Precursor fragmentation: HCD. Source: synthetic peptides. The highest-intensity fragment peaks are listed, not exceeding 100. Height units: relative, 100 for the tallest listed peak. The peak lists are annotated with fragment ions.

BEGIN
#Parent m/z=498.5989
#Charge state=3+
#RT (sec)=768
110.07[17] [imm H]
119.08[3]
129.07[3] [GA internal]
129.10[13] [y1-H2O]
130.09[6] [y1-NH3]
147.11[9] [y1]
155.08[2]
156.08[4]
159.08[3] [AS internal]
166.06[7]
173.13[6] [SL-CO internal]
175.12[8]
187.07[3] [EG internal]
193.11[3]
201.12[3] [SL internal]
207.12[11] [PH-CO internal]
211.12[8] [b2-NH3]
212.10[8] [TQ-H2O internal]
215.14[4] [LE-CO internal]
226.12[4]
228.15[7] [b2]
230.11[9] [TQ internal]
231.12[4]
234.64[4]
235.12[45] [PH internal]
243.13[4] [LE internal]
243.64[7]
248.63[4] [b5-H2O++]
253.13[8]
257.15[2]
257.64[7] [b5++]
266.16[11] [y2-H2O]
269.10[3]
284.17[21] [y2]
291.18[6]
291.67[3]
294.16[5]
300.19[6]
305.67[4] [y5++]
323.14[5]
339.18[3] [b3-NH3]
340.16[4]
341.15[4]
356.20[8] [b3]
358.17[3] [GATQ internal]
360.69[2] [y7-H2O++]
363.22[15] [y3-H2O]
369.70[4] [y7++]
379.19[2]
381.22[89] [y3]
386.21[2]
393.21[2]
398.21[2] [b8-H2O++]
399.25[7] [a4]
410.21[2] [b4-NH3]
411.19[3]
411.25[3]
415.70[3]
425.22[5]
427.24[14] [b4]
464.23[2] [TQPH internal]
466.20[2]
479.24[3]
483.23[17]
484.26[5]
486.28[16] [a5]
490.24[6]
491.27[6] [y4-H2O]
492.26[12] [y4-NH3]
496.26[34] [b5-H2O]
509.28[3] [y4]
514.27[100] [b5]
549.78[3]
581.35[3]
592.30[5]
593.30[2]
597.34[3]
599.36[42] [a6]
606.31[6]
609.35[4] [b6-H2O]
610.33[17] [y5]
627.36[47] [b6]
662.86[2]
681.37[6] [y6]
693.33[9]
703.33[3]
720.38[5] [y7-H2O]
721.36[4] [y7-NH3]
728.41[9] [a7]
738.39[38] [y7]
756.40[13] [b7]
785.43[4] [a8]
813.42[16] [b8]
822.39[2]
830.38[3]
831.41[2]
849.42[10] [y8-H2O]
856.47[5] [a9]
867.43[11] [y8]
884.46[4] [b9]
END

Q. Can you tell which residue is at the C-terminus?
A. Lysine, written K.

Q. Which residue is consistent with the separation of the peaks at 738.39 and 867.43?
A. The match is glutamate (E): gap 129.04, residue mass 129.04.

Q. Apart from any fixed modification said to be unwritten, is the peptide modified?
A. Nope.

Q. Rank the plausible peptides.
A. ARQASLEGATQPHK
Confidence in the match: almost certain
Could also be: nothing close